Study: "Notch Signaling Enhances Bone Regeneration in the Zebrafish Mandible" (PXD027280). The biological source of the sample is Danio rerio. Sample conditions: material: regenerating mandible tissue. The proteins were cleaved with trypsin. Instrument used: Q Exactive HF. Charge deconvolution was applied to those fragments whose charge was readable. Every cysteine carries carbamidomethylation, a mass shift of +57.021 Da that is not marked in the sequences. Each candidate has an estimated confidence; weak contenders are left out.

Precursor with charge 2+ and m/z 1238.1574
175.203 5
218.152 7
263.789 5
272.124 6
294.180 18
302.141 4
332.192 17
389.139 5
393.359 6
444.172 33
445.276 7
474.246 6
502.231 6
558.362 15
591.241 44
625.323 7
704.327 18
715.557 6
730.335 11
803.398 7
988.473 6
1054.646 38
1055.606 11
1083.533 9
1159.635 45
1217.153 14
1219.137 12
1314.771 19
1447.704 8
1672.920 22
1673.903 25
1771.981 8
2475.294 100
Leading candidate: [Carbamyl]-DLDGFLVGGASLKPEFIDIINAK
ID confidence: 0.85
Competing matches: nothing close
Calculated monoisotopic mass: 2474.3057 Da | Explained intensity: 43% | Bond coverage: 11 of 22 | Residues the ladder does not order: D1-L2, D3-G4, G8-A10, S11-K13, P14-D18, A22-K23
Peak labels:
- 218.15: y2
- 332.19: y3
- 445.28: y4
- 558.36: y5
- 1159.64: y10
- 1672.92: y16
- 1771.98: y17
- 272.12: b2
- 444.17: b4
- 591.24: b5
- 704.33: b6
- 803.40: b7
- 988.47: b10